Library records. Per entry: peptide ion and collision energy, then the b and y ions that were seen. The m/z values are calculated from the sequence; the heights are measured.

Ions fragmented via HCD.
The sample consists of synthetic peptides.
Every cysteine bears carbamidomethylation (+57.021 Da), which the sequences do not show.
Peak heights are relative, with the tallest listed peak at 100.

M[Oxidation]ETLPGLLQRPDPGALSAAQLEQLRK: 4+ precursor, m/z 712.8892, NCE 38
[147.113,15] [y1];
[277.085,100] [b2];
[303.214,12] [y2];
[378.133,59] [b3];
[393.745,6] [y6^2];
[416.298,8] [y3];
[457.775,6] [y7^2];
[491.217,5] [b4];
[493.293,11] [y8^2];
[528.812,7] [y9^2];
[544.357,23] [y4];
[572.328,8] [y10^2];
[628.870,4] [y11^2];
[664.388,2] [y12^2];
[673.399,52] [y5];
[735.422,3] [y20^3];
[741.425,10] [y14^2];
[754.429,2] [y21^3];
[758.375,2] [b7];
[761.390,2] [b14^2];
[786.483,54] [y6];
[786.780,16] [y22^3];
[796.909,5] [b15^2];
[871.459,4] [b8];
[914.542,40] [y7];
[925.516,4] [y17^2];
[985.579,38] [y8];
[989.545,7] [y18^2];
[1046.087,7] [y19^2];
[1056.616,21] [y9];
[1131.140,10] [y21^2];
[1143.648,36] [y10];
[1179.666,20] [y22^2];
[1256.732,6] [y11];
[1327.769,2] [y12];
[1481.844,15] [y14]

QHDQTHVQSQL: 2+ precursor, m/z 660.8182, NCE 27
[260.160,26] [y2];
[266.125,22] [b2];
[347.193,59] [y3];
[475.251,42] [y4];
[487.726,26] [b8^2];
[531.242,100] [b9^2];
[595.271,82] [b10^2];
[596.789,32] [y10^2];
[846.385,32] [b7];
[974.444,33] [b8];
[1055.512,57] [y9]

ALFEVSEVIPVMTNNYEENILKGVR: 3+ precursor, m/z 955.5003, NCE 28
[175.119,6] [y1];
[185.128,12] [b2];
[331.209,8] [y3];
[332.197,13] [b3];
[459.304,5] [y4];
[461.239,23] [b4];
[560.308,11] [b5];
[572.388,6] [y5];
[647.340,5] [b6];
[775.402,5] [y13^2];
[776.383,7] [b7];
[840.922,6] [y14^2];
[875.451,5] [b8];
[890.457,5] [y15^2];
[938.983,100] [y16^2];
[995.525,72] [y17^2];
[1045.059,29] [y18^2];
[1057.600,4] [y9];
[1109.580,11] [y19^2];
[1153.096,25] [y20^2];
[1202.631,9] [y21^2];
[1220.663,42] [y10];
[1267.646,7] [b22^2];
[1340.686,5] [y23^2];
[1876.959,7] [y16]

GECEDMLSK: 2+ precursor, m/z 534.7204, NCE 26
[147.113,10] [y1];
[187.071,35] [b2];
[234.145,23] [y2];
[347.102,11] [b3];
[347.229,9] [y3];
[441.688,74] [y7^2];
[476.145,1] [b4];
[478.269,8] [y4];
[506.210,1] [y8^2];
[593.296,21] [y5];
[722.212,2] [b6];
[722.339,39] [y6];
[835.296,2] [b7];
[882.370,100] [y7]

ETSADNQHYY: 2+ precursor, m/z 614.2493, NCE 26
[182.081,16] [y1];
[231.098,24] [b2];
[318.130,4] [b3];
[345.145,18] [y2];
[389.167,2] [b4];
[420.170,2] [y6^2];
[455.688,8] [y7^2];
[482.203,32] [y3];
[499.204,22] [y8^2];
[504.194,2] [b5];
[549.728,8] [y9^2];
[610.262,13] [y4];
[724.305,42] [y5];
[839.332,100] [y6];
[883.354,4] [b8];
[910.369,41] [y7];
[997.401,93] [y8];
[1046.417,3] [b9];
[1098.449,5] [y9]

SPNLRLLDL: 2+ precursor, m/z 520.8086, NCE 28
[132.102,28] [y1];
[185.092,25] [b2];
[247.129,56] [y2];
[284.664,3] [b5^2];
[299.135,6] [b3];
[341.206,9] [b6^2];
[360.213,3] [y3];
[397.748,10] [b7^2];
[428.766,1] [y7^2];
[455.261,53] [b8^2];
[473.297,2] [y4];
[477.293,100] [y8^2];
[568.320,15] [b5];
[629.398,26] [y5];
[681.404,19] [b6];
[742.482,23] [y6];
[794.488,45] [b7];
[856.525,56] [y7];
[909.515,29] [b8];
[953.578,4] [y8]

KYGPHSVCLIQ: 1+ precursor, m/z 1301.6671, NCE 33
[147.076,23] [y1];
[260.160,18] [y2];
[1042.514,85] [b9];
[1155.598,100] [b10]

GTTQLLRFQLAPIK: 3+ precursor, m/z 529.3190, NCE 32
[147.113,87] [y1];
[159.076,23] [b2];
[260.197,15] [y2];
[357.250,81] [y3];
[428.287,21] [y4];
[486.803,24] [y8^2];
[541.371,12] [y5];
[543.345,59] [y9^2];
[599.887,100] [y10^2];
[663.916,60] [y11^2];
[714.440,51] [y12^2];
[816.498,13] [y7];
[972.599,5] [y8]

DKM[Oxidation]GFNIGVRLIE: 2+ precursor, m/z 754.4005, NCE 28
[148.060,5] [y1];
[244.129,72] [b2];
[261.145,7] [y2];
[374.229,2] [y3];
[391.165,19] [b3];
[448.186,6] [b4];
[530.330,33] [y4];
[567.790,16] [b10^2];
[595.254,13] [b5];
[624.332,40] [b11^2];
[629.398,11] [y5];
[632.840,7] [y11^2];
[680.874,76] [b12^2];
[686.420,100] [y6];
[696.887,46] [y12^2];
[709.297,10] [b6];
[799.504,30] [y7];
[822.381,16] [b7];
[879.403,2] [b8];
[913.547,47] [y8];
[978.471,4] [b9];
[1060.615,14] [y9];
[1117.636,69] [y10];
[1134.572,2] [b10];
[1247.656,2] [b11];
[1264.672,28] [y11]

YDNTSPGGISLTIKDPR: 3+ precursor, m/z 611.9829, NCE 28
[175.119,3] [y1];
[258.150,1] [y4^2];
[272.172,100] [y2];
[279.098,9] [b2];
[314.692,1] [y5^2];
[387.199,1] [y3];
[393.140,3] [b3];
[465.274,1] [y8^2];
[494.188,3] [b4];
[515.294,1] [y4];
[550.327,1] [y10^2];
[578.838,1] [y11^2];
[581.220,2] [b5];
[627.364,11] [y12^2];
[628.378,3] [y5];
[670.880,7] [y13^2];
[721.404,3] [y14^2];
[729.425,2] [y6];
[778.426,5] [y15^2];
[781.888,1] [b15^2];
[835.939,3] [y16^2];
[842.509,1] [y7];
[905.400,1] [b9];
[929.541,2] [y8];
[1042.625,1] [y9];
[1099.647,1] [y10];
[1156.668,1] [y11];
[1253.721,1] [y12]

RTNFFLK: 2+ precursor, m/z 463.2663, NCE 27
[147.113,57] [y1];
[260.137,1] [b4^2];
[260.197,27] [y2];
[333.672,6] [b5^2];
[372.199,9] [b3];
[407.265,4] [y3];
[519.267,65] [b4];
[666.336,100] [b5];
[769.424,3] [y6];
[779.420,85] [b6]